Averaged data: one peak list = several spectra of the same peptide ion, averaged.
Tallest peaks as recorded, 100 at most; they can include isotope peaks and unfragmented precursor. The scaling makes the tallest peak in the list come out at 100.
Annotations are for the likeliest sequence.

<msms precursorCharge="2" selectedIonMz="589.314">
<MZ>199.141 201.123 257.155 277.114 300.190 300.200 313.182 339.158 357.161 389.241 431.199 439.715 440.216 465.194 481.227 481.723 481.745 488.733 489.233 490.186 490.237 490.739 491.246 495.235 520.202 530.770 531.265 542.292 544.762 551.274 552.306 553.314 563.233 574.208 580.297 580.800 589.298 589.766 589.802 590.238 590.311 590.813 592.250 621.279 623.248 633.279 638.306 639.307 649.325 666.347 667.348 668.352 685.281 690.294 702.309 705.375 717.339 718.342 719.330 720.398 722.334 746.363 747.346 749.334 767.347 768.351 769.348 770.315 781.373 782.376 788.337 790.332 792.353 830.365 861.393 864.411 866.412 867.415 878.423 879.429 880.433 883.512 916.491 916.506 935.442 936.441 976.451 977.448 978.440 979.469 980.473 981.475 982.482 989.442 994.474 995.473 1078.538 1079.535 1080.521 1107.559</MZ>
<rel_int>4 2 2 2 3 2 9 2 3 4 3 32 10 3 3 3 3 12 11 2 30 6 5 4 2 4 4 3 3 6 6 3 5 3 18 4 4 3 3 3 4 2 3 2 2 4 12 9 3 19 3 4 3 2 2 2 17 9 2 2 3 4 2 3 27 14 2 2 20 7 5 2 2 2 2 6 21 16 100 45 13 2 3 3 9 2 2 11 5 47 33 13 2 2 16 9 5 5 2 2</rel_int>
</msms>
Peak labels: y3 (389.24), y4 (552.31), y5 (666.35), y6 (781.37), y7 (878.42), y7^2 (439.72), y8 (979.47), y8^2 (490.24), y9 (1078.54), b2 (199.14), b3 (300.19), y5-NH3 (649.33), y7-NH3 (861.39), y7-NH3^2 (431.20), y8-H2O^2 (481.23), y8-NH3^2 (481.72), y9-H2O^2 (530.77), parent-H2O^2 (580.30), parent^2 (589.30), VT internal (201.12), PDNY internal (490.19), y7^2 13C (440.22), y8^2 13C (490.74), y8^2 13C2 (491.25), y9-H2O^2 13C (531.27), y4 13C (553.31), parent-H2O^2 13C (580.80), parent^2 13C (589.80), parent^2 13C2 (590.31), parent^2 13C3 (590.81), y5 13C (667.35), y6 13C (782.38), y7 13C (879.43), y7 13C2 (880.43), y8 13C (980.47), y8 13C2 (981.48), y8 13C3 (982.48), y9 13C (1079.54), y9 13C2 (1080.52)
Match: VVTPDNYITR, 0.99
Modified residues: none | Calculated monoisotopic mass: 1176.6139 Da

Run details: organism=Zea mays. Fragmentation = CID.